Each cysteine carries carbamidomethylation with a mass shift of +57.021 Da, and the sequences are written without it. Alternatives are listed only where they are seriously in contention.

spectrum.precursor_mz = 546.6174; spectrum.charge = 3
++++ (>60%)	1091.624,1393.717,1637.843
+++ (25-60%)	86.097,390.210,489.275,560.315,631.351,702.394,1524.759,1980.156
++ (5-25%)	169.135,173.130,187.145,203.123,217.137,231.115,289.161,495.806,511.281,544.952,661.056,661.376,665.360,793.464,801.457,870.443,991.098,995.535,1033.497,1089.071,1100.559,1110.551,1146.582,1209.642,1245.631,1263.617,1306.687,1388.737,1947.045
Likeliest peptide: IMSPVDAMKFTLER
Estimated probability: 90%
Lower-ranked matches: IM[+15.9949]APVDAMKFTLER, 5%
Formula: C72H120N18O21S2
Theoretical neutral mass: 1636.8317 Da
Precursor mass error: -0.8 ppm
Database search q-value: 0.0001
Measured neutral mass: 1636.830 Da
Order taken from the database: A7-M8, F10-R14
Ions assigned for the first candidate: 665.360 y(5), 793.464 y(6), 995.535 y(8), 1110.551 y(9), 1209.642 y(10), 1306.687 y(11), 1393.717 y(12), 1524.759 y(13), 489.275 y(8)-H2O^2, 217.137 a(2), 1637.843 p, 86.097 Imm-L/I

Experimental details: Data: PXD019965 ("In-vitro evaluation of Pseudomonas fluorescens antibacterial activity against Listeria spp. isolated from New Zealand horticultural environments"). The sample was sourced from Pseudomonas fluorescens. Sample conditions: material: cells; medium: BHI broth; time: 24 h growth; extract: whole-cell lysate, tryptic digest. Proteins were digested with trypsin. Instrument | TripleTOF 6600.